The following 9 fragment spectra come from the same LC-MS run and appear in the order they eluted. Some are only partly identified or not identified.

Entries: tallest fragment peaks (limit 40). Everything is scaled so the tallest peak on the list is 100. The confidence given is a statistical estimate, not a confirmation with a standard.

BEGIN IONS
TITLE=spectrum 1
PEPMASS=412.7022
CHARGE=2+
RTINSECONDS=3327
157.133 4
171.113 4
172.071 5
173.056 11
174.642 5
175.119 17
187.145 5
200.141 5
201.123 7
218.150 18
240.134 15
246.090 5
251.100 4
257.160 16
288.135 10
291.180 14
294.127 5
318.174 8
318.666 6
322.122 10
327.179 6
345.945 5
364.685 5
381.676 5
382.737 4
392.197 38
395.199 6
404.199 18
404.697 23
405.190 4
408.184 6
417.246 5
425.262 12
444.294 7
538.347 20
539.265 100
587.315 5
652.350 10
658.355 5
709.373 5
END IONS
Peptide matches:
  DGLFC[+71.0371]AK (confidence 0.75)
Measured neutral mass: 823.390 Da
Assigned peaks: 171.113 int GL, 173.056 b2, 200.141 y2-H2O, 201.123 y2-NH3, 218.150 y2, 246.090 int C[+71.0371]A, 294.127 int FC[+71.0371]-CO, 322.122 int FC[+71.0371], 392.197 y3, 539.265 y4, 652.350 y5, 709.373 y6

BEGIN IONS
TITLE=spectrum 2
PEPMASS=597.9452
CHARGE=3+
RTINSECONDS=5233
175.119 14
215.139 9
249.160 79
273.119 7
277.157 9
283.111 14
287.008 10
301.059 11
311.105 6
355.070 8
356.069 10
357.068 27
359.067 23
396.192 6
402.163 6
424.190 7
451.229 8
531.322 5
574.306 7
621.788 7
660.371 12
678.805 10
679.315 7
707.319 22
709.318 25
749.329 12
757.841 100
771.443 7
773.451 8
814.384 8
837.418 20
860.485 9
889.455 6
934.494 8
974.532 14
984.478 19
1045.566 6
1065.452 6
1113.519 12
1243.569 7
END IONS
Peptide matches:
  YITGNEEFKEEFER at M+1 (confidence 0.99)
Measured neutral mass: 1790.814 Da (M+1 peak)
Assigned peaks: 175.119 y1, 215.139 int IT, 249.160 a2, 273.119 int TGN, 277.157 b2, 402.163 int TGNE, 451.229 y3, 621.788 y9++, 678.805 y10++, 707.319 y11++, 709.318 y5, 749.329 y12-NH3++, 757.841 y12++, 814.384 y13++, 837.418 y6, 984.478 y7, 1113.519 y8

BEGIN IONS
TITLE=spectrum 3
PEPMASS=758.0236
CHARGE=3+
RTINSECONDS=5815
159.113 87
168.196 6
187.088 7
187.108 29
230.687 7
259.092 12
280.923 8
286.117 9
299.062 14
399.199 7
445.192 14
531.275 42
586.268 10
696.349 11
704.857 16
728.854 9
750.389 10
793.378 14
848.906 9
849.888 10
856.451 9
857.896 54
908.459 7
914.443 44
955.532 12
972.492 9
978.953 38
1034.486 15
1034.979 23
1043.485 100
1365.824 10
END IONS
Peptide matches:
  SVEEIEENSRQN[+0.9840]GNNLPWR (confidence 0.65)
  SVEEIEEN[+0.9840]SRQNGNNLPWR (confidence 0.10)
  SVEEIEENSRQNGNN[+0.9840]LPWR (confidence 0.05)
Measured neutral mass: 2271.049 Da
Assigned peaks (best match): 159.113 a2, 187.108 b2, 259.092 int EE, 286.117 int GNN, 399.199 int GNNL, 445.192 b4, 728.854 y12++, 793.378 y13++, 856.451 y7, 857.896 y14++, 914.443 y15++, 978.953 y16++, 1034.486 y17-H2O++, 1034.979 y17-NH3++, 1043.485 y17++

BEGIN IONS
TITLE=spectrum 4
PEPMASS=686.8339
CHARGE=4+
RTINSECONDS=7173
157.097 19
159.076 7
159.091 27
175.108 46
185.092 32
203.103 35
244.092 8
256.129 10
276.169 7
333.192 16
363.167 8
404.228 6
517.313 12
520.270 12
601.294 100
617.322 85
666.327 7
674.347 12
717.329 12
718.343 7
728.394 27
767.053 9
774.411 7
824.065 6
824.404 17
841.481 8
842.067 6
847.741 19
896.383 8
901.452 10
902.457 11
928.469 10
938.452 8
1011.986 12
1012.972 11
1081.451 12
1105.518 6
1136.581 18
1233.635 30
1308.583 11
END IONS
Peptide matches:
  TTAGDFKFDDANLNPPHQAADIAWK at M+1 (confidence 0.99)
Measured neutral mass: 2743.306 Da (M+1 peak)
Assigned peaks: 159.091 imm(W), 175.108 a2, 185.092 b2-H2O, 203.103 b2, 244.092 int AGD, 256.129 b3-H2O, 276.169 int FK, 333.192 y2, 404.228 y3, 517.313 y4, 520.270 y9++, 617.322 y11++, 674.347 y12++, 774.411 y7, 824.065 y22+++, 824.404 y22+++ isotope, 847.741 y23+++, 938.452 y17++, 1011.986 y18++, 1081.451 b10-NH3, 1136.581 y10, 1233.635 y11

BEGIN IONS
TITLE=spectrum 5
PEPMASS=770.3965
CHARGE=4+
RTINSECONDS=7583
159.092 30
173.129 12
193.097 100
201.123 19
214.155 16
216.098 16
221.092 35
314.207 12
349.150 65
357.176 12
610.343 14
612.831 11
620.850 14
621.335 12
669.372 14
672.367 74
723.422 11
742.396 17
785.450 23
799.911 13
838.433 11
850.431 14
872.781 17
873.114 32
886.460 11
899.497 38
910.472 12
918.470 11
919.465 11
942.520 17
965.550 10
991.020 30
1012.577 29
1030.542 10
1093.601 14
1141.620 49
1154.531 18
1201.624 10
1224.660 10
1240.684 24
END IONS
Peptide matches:
  GYQISQYEKPLATN[+0.9840]GWVELNLPNGEKK at M+1 (confidence 0.90)
Measured neutral mass: 3077.557 Da (M+1 peak)
Assigned peaks: 159.092 imm(W), 173.129 int IS-CO, 193.097 a2, 201.123 int IS, 216.098 int SQ, 221.092 b2, 349.150 b3, 357.176 int ELN, 620.850 y11++, 672.367 y6, 742.396 y13++, 785.450 y7, 799.911 y14++, 850.431 y15++, 872.781 y23+++, 873.114 y23+++ isotope, 899.497 y8, 910.472 y24+++, 991.020 y18++, 1012.577 y9, 1141.620 y10, 1240.684 y11

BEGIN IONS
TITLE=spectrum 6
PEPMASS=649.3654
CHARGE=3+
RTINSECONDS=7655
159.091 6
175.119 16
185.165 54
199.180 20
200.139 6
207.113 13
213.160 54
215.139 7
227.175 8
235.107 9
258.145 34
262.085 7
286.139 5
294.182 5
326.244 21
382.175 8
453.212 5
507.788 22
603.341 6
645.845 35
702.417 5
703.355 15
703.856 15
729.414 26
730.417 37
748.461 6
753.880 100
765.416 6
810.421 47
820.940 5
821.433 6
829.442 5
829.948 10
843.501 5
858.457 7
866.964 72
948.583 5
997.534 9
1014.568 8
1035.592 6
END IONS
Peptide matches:
  LVLITDFEPSSVEAIRR at M+1 (confidence 0.90)
Measured neutral mass: 1945.074 Da (M+1 peak)
Assigned peaks: 175.119 y1, 185.165 a2, 199.180 int LI-CO, 213.160 b2, 215.139 int IT, 227.175 int LI, 326.244 b3, 507.788 y9++, 645.845 y11++, 703.355 y12++, 703.856 y12++ isotope, 753.880 y13++, 810.421 y14++, 858.457 y15-NH3++, 866.964 y15++, 997.534 y9-NH3, 1014.568 y9

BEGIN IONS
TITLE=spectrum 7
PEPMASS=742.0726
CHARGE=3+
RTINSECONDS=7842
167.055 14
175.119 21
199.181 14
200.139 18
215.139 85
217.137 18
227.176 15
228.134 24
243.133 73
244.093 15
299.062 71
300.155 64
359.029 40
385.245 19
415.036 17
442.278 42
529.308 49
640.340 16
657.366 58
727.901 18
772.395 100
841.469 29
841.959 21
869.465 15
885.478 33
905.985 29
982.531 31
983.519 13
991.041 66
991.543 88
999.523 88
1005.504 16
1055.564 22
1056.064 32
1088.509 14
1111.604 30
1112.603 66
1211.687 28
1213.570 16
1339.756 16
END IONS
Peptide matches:
  IEGLENIDKVINIDQSPIGR at M+1 (confidence 0.99)
Measured neutral mass: 2223.196 Da (M+1 peak)
Assigned peaks: 175.119 y1, 200.139 int NI-CO, 215.139 a2, 228.134 int NI, 243.133 b2, 244.093 int EN, 300.155 b3, 442.278 y4, 529.308 y5, 640.340 y6-NH3, 657.366 y6, 727.901 y13++, 772.395 y7, 841.469 y15++, 885.478 y8, 905.985 y16++, 982.531 y18-NH3++, 991.041 y18++, 991.543 y18++ isotope, 999.523 y9, 1055.564 y19++, 1056.064 y19++ isotope, 1111.604 b10, 1112.603 y10, 1211.687 y11, 1339.756 y12

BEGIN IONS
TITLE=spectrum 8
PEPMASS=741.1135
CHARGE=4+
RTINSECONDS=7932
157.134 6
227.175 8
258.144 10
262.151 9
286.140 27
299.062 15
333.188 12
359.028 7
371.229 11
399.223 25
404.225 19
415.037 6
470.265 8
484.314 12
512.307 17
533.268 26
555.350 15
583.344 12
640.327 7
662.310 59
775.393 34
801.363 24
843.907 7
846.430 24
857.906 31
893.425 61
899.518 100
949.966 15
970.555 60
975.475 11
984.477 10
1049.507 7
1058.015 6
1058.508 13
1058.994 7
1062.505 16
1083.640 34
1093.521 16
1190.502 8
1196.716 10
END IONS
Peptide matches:
  KYYEENPEHPGSLGIAISEAIEEAASR at M+1 (confidence 0.99)
Measured neutral mass: 2960.425 Da (M+1 peak)
Assigned peaks: 258.144 int GSL, 262.151 y2, 333.188 y3, 371.229 int SLGI, 404.225 y4, 533.268 y5, 662.310 y6, 775.393 y7, 801.363 b14++, 846.430 y8, 857.906 b15++, 893.425 b16++, 949.966 b17++, 975.475 y9, 984.477 b18-H2O++, 1062.505 y10, 1093.521 b20++, 1190.502 b9

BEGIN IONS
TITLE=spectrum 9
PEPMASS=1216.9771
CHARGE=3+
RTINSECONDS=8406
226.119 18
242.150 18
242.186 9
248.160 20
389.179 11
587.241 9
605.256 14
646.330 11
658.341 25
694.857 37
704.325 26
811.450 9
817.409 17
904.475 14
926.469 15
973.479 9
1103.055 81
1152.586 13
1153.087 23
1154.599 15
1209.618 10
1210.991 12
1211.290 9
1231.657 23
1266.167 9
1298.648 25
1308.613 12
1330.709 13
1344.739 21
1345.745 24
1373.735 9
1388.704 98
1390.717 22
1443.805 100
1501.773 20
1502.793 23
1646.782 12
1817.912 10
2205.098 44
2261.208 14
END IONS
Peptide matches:
  IKEGLTFDDVLLVPQYSEVLPHEVDVSTYLTK at M+1 (confidence 0.90)
Measured neutral mass: 3647.909 Da (M+1 peak)
Assigned peaks: 226.119 int PQ, 242.186 b2, 248.160 y2, 389.179 int PQY, 605.256 int PQYSE, 646.330 y11++, 694.857 y12++, 704.325 int PQYSEV, 811.450 y7, 904.475 b8, 926.469 y8, 1103.055 y19++, 1152.586 y20++, 1153.087 y20++ isotope, 1154.599 y10, 1231.657 b11, 1344.739 b12, 1345.745 b12 isotope, 1388.704 y12, 1443.805 b13, 1501.773 y13, 2205.098 y19

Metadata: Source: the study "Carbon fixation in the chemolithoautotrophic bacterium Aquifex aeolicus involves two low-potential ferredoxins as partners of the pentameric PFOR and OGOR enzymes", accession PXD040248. Organism: Aquifex aeolicus. Proteolysis was carried out with trypsin. Note that the data were acquired on Q Exactive with HCD fragmentation.